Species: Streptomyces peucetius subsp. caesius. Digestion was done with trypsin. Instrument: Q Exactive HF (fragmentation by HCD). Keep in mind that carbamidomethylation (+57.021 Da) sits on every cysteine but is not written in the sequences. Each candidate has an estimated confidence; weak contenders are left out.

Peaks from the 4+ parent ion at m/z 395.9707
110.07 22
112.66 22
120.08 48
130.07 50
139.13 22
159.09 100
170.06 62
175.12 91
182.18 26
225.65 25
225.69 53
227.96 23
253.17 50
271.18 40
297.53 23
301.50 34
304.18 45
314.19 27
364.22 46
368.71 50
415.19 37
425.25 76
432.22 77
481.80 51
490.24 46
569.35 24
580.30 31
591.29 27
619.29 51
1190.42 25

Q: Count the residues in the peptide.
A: The peptide is 12 residues long.

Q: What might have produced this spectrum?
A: RFEGELLEYLRR, probability 0.99

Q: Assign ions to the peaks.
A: 120.08 imm(F) | 175.12 y1 | 314.19 y2-NH3 | 368.71 y5 2+ | 425.25 y6 2+ | 481.80 y7 2+ | 490.24 b4 | 591.29 a5 | 619.29 b5

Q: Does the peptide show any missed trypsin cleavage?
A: 2 in total, after R1 and R11.